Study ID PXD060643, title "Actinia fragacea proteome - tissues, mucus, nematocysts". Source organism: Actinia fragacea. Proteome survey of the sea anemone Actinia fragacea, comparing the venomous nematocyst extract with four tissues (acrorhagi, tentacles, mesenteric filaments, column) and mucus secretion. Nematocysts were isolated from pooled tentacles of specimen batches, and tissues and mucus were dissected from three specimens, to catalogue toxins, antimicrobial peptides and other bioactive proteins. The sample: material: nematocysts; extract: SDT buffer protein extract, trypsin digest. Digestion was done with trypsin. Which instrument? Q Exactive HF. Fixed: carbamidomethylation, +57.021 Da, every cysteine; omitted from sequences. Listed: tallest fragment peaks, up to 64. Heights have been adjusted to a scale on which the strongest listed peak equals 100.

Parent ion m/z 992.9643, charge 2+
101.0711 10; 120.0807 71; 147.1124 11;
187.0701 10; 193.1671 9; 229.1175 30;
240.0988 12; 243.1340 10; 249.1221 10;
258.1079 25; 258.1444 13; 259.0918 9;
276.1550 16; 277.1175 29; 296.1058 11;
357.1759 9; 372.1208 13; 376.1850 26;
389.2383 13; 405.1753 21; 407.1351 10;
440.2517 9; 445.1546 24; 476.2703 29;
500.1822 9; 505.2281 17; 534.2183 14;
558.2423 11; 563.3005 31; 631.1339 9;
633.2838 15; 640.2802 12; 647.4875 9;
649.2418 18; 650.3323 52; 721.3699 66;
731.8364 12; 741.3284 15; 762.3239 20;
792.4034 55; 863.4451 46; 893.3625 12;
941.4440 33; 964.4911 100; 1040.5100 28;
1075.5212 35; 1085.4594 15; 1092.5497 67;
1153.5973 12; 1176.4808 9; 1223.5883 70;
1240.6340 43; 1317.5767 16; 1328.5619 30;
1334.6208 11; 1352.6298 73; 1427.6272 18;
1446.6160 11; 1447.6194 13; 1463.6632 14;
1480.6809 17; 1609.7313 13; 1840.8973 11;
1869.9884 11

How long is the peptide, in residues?
18 residues in total.

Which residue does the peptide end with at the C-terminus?
K, lysine.

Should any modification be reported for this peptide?
No, there is none to report.

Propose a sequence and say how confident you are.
{"LDFEQEMQTAAASSSLEK": "very high"}

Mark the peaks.
101.0711: immonium Q, 120.0807: immonium F, 147.1124: y1+, 229.1175: b2+, 240.0988: int EQ-H2O, 243.1340: int LE, 249.1221: int FE-CO, 258.1079: int EQ, 258.1444: y2-H2O+, 276.1550: y2+, 277.1175: int FE, 376.1850: b3+, 389.2383: y3+, 405.1753: int FEQ, 476.2703: y4+, 505.2281: b4+, 534.2183: int FEQE, 563.3005: y5+, 633.2838: b5+, 650.3323: y6+, 721.3699: y7+, 731.8364: y14-H2O++, 762.3239: b6+, 792.4034: y8+, 863.4451: y9+, 893.3625: b7+, 964.4911: y10+, 1075.5212: y11-NH3+, 1092.5497: y11+, 1176.4808: b10-NH3+, 1223.5883: y12+, 1317.5767: b12-H2O+, 1334.6208: y13-H2O+, 1352.6298: y13+, 1463.6632: y14-NH3+, 1480.6809: y14+, 1609.7313: y15+

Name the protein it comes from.
Actin, cytoplasmic-like (LOC116301916, A0A6P8IJM9, Actinia tenebrosa), residues 222 to 239.